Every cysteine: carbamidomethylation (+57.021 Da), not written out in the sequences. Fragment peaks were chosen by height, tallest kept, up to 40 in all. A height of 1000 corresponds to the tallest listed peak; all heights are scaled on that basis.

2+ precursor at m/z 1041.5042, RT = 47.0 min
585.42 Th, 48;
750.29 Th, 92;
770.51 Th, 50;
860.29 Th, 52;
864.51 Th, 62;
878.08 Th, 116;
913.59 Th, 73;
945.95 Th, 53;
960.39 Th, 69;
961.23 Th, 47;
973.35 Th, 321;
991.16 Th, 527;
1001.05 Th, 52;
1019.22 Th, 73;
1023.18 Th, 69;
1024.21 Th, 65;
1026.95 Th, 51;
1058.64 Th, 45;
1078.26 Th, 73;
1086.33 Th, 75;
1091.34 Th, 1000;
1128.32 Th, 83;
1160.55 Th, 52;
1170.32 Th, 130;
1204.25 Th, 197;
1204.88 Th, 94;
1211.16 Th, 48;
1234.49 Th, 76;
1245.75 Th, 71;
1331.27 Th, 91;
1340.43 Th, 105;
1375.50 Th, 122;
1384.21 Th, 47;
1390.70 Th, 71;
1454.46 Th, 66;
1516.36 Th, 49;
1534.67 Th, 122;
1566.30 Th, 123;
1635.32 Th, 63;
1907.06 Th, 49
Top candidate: AFDLTGSWLPDETM(ox)DVIR
Certainty: 0.90
Alternatives: none
Modified residues: oxidation on M14 | Monoisotopic mass: 2080.9776 Da | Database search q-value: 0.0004 | Protein: Isocitrate dehydrogenase [NADP] (C8U37_101225, A0A2T5IRE4) | Position in protein: 67-84 | Species: Trichococcus patagoniensis | Residues whose order the peaks leave open: A1-T5, G6-S7, P10-E12, T13-R18
Identified fragments:
y6: 750.29
y9: 1091.34
y10: 1204.25
y11: 1390.70
y13: 1534.67
b8: 878.08
b9: 991.16
b8-H2O: 860.29
b9-H2O: 973.35

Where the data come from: Source organism: Trichococcus patagoniensis. Experimental condition: strain: DSM 18806T; material: cells; treatment: growth at 0 °C; extract: French press lysate, in-gel tryptic digest; fraction: gel slice b. The digesting enzyme was trypsin. Data were collected with CID fragmentation on LTQ Orbitrap. Expect fragment mass errors of up to 0.5 m/z.